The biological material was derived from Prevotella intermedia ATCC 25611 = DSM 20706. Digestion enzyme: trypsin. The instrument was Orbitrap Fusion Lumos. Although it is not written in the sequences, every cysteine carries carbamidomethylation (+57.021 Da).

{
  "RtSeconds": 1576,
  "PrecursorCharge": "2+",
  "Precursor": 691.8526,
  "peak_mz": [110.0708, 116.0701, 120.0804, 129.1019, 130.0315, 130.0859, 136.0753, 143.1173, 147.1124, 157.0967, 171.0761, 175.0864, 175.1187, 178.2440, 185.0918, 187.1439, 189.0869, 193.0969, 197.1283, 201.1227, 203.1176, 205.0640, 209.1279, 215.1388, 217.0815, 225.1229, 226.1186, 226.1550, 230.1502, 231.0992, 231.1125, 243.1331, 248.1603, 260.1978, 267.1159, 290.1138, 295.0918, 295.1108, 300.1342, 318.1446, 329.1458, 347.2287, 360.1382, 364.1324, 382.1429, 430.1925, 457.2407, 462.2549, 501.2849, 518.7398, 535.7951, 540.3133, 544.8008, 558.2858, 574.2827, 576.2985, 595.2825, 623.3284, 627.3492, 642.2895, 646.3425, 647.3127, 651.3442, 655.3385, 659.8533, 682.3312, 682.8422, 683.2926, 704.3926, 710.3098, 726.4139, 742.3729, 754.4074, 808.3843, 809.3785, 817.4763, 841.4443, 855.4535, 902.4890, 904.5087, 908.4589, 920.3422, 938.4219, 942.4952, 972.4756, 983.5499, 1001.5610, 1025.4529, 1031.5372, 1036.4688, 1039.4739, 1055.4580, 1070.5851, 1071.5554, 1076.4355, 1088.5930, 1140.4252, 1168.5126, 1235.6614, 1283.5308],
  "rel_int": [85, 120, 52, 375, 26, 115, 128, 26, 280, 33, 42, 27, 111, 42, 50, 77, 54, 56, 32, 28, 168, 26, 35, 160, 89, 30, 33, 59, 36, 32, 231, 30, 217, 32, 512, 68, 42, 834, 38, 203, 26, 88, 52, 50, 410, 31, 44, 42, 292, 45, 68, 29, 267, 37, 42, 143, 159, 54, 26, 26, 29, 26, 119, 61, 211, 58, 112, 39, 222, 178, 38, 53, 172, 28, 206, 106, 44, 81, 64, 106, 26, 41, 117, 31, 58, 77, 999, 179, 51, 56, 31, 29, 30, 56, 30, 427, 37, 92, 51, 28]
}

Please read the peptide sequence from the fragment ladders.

The neutral mass of the precursor (m/z 691.8526, 2+) is 1381.691 Da.

y ladder, starting at 19.018 for water plus a proton, read from the C-terminus:
y1 147.1124: +128.0946 = K
y2 248.1603: +101.0479 = T
y3 347.2287: +99.0684 = V
y4 462.2549: +115.0262 = D
y5 576.2985: +114.0436 = N
y6 704.3926: +128.0941 = K
y7 817.4763: +113.0837 = L/I
y8 904.5087: +87.0324 = S
y9 1001.5610: +97.0523 = P
y10 1088.5930: +87.0320 = S
y11 1235.6614: +147.0684 = F
Final y -> MH+: 147.04 = M(+15.99)

The b series is read from the N-terminus and starts from a proton (1.007):
b2 295.1108: +294.1035 = a gap that could be F + M(+15.99), or M + Y
b3 382.1429: +87.0321 = S
b? 1036.4688: +654.3259 = unidentified residues
Subtract the last b ion from the whole peptide (MH+, less water): 328.22 = unidentified residues

The peptide that matches is M(+15.99)FSPSIKNDVTK, with a calculated mass of 1381.691 Da. These steps cannot tell L from I.

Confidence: 0.99
Marked peaks: 1001.5610 -> y9; 295.1108 -> b2; 267.1159 -> a2; 1088.5930 -> y10; 382.1429 -> b3; 129.1019 -> y1-H2O; 501.2849 -> y9²⁺; 147.1124 -> y1; 544.8008 -> y10²⁺; 231.1125 -> b2-CH4SO; 704.3926 -> y6; 248.1603 -> y2; 659.8533 -> prec-CH4SO²⁺; 318.1446 -> b3-CH4SO; 576.2985 -> y5; 130.0859 -> y1-NH3; 682.8422 -> prec-H2O²⁺; 817.4763 -> y7; 904.5087 -> y8; 347.2287 -> y3; 983.5499 -> y9-H2O; 535.7951 -> y10-H2O²⁺; 655.3385 -> int(PSIKND); 972.4756 -> b9-CH4SO; 1036.4688 -> b9; 120.0804 -> imm. F; 1235.6614 -> y11; 185.0918 -> int(SP); 364.1324 -> b3-H2O; 518.7398 -> b9²⁺; 457.2407 -> int(KNDV); 462.2549 -> y4; 558.2858 -> y5-H2O; 230.1502 -> y2-H2O; 157.0967 -> int(SP-CO); 430.1925 -> int(NDVT); 1070.5851 -> y10-H2O; 540.3133 -> int(PSIKN); 201.1227 -> int(SI); 329.1458 -> int(NDV)
Likely interfering peptide: TDETEVDYQER, charge 2, m/z 692.80; its peaks: 175.1187 -> y1; 217.0815 -> b2; 595.2825 -> y4; 710.3098 -> y5; 809.3785 -> y6; 938.4219 -> y7; 1039.4739 -> y8; 1168.5126 -> y9; 1283.5308 -> y10